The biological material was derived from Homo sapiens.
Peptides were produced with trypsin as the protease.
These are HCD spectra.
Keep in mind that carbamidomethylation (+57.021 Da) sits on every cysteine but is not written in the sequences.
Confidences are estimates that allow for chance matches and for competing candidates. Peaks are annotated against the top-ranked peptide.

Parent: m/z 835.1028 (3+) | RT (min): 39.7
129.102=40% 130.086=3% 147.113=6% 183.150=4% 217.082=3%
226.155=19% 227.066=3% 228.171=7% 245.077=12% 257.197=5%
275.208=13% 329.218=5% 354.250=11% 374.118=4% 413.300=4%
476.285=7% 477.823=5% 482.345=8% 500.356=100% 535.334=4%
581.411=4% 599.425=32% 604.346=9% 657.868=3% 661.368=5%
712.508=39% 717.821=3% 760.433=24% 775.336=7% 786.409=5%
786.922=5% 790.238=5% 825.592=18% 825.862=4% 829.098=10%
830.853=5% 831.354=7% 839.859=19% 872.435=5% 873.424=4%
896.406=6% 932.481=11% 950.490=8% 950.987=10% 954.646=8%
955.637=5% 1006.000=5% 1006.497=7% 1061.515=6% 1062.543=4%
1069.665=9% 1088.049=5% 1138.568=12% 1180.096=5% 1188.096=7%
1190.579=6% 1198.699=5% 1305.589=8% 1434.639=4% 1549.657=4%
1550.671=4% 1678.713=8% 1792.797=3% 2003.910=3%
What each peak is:
147.11: y1
275.21: y2
500.36: y4
599.43: y5
712.51: y6
825.59: y7
413.30: y7++
954.65: y8
477.82: y8++
1069.67: y9
535.33: y9++
1198.70: y10
786.41: y13++
872.44: y15++
950.49: y17++
1088.05: y19++
1138.57: y20++
1188.10: y21++
228.17: b2
329.22: b3
476.29: b4
604.35: b5
661.37: b6
760.43: b7
932.48: b9
1061.52: b10
1190.58: b11
1305.59: b12
1434.64: b13
717.82: b13++
1549.66: b14
775.34: b14++
1678.71: b15
839.86: b15++
896.41: b16++
129.10: y1-H2O
130.09: y1-NH3
257.20: y2-H2O
482.35: y4-H2O
1006.00: y18-NH3++
830.85: b15-H2O++
831.35: b15-NH3++
829.10: parent-H2O+++
217.08: int. DE-CO
226.16: int. PK
227.07: int. DE-H2O
245.08: int. DE
354.25: int. PKK
374.12: int. DEE
950.99: y17++ isotope
1006.50: y18-NH3++ isotope
1550.67: b14 isotope
ID: KVTFQGVGDEEDEDEIIVPKKK - very strong, 99%
Elemental formula: C110H179N27O39; Matched intensity: 92%; Backbone bonds with an ion: 19 of 21; Protein's organism: Homo sapiens; Measured neutral mass: 2502.287 Da; Order taken from the database: G8-D9, P19-K20